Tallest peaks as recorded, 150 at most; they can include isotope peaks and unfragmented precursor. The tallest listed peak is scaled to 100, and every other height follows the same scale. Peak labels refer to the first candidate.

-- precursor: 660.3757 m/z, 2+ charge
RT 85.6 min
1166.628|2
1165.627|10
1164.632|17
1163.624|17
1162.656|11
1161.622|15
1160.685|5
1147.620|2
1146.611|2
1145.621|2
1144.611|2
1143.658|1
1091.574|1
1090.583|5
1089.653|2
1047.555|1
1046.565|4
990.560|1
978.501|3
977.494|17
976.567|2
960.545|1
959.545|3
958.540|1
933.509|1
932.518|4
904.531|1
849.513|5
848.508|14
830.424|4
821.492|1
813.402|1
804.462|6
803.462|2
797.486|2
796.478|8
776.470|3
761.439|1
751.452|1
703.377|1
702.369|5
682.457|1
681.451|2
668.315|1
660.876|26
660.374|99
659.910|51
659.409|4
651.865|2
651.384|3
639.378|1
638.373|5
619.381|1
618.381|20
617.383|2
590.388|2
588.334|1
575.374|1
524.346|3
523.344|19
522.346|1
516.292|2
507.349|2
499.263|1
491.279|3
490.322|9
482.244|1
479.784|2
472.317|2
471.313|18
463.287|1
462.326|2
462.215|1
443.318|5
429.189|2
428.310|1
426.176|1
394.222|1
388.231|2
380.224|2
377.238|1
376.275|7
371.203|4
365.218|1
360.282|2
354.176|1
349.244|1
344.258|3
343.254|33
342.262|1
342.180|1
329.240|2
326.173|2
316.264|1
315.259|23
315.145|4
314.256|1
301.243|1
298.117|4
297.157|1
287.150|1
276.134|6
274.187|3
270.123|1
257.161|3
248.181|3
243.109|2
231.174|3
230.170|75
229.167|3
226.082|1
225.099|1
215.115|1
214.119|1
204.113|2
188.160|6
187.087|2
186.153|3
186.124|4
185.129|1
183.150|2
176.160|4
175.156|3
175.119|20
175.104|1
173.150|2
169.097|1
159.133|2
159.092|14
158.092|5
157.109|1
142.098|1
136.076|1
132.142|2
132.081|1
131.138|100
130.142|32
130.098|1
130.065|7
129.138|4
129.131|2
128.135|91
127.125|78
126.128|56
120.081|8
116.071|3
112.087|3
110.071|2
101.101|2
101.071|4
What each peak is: 101.071 imm Q | 112.087 imm R-NH3 | 120.081 imm F | 126.128 tag reporter | 127.125 tag reporter | 128.135 tag reporter | 129.131 tag reporter | 129.138 tag reporter | 130.142 tag reporter | 131.138 tag reporter | 132.142 tag reporter M+1 | 157.109 y1-H2O | 158.092 y1-NH3 | 159.092 imm W | 175.119 y1 | 230.170 intact tag | 231.174 intact tag M+1 | 257.161 y2-NH3 | 274.187 y2 | 315.259 a1 | 316.264 a1 M+1 | 343.254 b1 | 344.258 b1 M+1 | 371.203 y3-NH3 | 388.231 y3 | 429.189 int. WQN | 462.215 int. FQW | 462.326 a2 | 490.322 b2 | 499.263 y4-NH3 | 516.292 y4 | 590.388 a3 | 618.381 b3 | 619.381 b3 M+1 | 651.865 prec-NH3++ | 660.374 prec++ | 660.876 prec++ M+1 | 702.369 y5 | 703.377 y5 M+1 | 776.470 a4 | 804.462 b4 | 813.402 y6-NH3 | 830.424 y6 | 932.518 b5 | 977.494 y7 | 978.501 y7 M+1 | 1046.565 b6 | 1145.621 b7
Best match: [TMT6plex]-IFQWQNVR [secure]
Modifications: a TMT 6/10/11-plex tag on the N-terminus
Elemental formula: C59[13C]4H95N16[15N]O14
Calculated monoisotopic mass: 1318.7349 Da
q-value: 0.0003
From protein: Pregnancy zone protein-like (PZP, A0ABI7YCX2)
Species: Felis catus
Measured neutral mass: 1318.737 Da
Order not shown by the fragments: none
Likely co-fragmented peptide: [TMT6plex]-LQPLDFK[TMT6plex] (2+), giving 376.275 y1 | 471.313 b2 | 523.344 y2 | 638.373 y3 | 681.451 b4 | 751.452 y4 | 796.478 b5 | 848.508 y5 | 976.567 y6

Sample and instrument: The sample analysed here came from Felis catus. The study looks for serum protein biomarkers of feline primary cardiomyopathy with congestive heart failure. Serum from cats with cardiomyopathy and congestive heart failure, cats with asymptomatic cardiomyopathy and healthy cats was compared by TMT-based quantitative proteomics. Each run is a TMT sixplex pool of five samples plus a pooled internal standard. The sample: material: serum. Protein cleavage by trypsin. Analysis was carried out on Q Exactive.